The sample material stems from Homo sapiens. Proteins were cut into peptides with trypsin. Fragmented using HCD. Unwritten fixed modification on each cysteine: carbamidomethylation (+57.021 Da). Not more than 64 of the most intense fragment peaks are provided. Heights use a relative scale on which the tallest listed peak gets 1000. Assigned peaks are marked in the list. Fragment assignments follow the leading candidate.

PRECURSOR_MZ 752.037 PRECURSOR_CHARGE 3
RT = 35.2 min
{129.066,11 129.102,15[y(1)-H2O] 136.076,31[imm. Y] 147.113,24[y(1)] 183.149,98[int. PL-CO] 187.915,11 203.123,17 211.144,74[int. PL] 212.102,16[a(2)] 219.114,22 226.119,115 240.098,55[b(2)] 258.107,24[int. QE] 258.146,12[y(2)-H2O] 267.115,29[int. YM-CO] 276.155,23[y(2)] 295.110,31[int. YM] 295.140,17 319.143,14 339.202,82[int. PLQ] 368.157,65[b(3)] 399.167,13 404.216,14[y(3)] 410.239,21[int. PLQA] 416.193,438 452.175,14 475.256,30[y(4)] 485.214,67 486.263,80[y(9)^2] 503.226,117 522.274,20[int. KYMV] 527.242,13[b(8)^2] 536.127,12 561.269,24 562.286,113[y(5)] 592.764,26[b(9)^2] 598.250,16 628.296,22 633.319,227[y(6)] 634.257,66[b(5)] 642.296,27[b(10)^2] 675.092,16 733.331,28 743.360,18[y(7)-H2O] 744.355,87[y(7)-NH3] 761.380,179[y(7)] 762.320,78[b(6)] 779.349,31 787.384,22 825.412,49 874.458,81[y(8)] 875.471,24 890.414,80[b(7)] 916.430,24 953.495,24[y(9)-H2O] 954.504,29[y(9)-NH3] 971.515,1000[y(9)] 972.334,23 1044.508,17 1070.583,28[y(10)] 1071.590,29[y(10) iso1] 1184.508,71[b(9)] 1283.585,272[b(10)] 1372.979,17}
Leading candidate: [-17.0265]-QQQEHQKYMVPLQASAQEK - very high
PTMs: cyclisation to pyroglutamate on the N-terminus; Formula: C97H152N28O32S; Share of listed intensity explained: 73%; Taxon: Homo sapiens; Precursor neutral mass: 2253.089 Da; Residues the ladder does not order: Q1-Q2, E4-H5